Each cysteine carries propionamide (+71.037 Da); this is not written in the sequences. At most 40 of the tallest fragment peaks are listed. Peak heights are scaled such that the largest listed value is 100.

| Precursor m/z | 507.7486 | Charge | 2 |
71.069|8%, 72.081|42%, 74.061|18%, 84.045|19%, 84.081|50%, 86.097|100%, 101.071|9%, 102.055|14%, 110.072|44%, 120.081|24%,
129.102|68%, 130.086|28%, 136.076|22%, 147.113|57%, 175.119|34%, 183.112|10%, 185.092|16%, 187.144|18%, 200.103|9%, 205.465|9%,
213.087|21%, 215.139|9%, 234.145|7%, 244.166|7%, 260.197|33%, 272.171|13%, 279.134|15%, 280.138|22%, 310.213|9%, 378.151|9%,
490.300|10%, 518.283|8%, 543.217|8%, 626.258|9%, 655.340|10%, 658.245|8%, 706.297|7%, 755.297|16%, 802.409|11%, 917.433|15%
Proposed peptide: PDFHEEIK - secure
Elemental formula: C46H67N11O15
Theoretical neutral mass: 1013.4818 Da
Backbone bonds with an ion: 7 of 7
From protein: Dedicator of cytokinesis protein 7 (DOCK7, Q96N67)
Neutral mass: 1013.483 Da
Cleavage: one end was not made by the enzyme
Labelled peaks: imm. E-H2O at 84.045, imm. K-NH3 at 84.081, imm. L/I at 86.097, imm. E at 102.055, imm. H at 110.072, imm. F at 120.081, y1-H2O at 129.102, y1-NH3 at 130.086, y1 at 147.113, a2 at 185.092, b2 at 213.087, y2 at 260.197, b6^2 at 378.151, y4 at 518.283, int(FHEE) at 543.217, b5 at 626.258, y5 at 655.340, b6 at 755.297, y6 at 802.409, y7 at 917.433

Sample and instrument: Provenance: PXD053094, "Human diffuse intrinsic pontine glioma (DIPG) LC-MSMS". The sample material stems from Homo sapiens. Conditions of this sample: material: anti-Flag immunoprecipitate from whole-cell lysate; extract: Flag affinity pull-down, SDS-PAGE gel bands. The peptides come from proteins digested with trypsin. The fragmentation method was HCD, and the measurements were made on Q Exactive HF.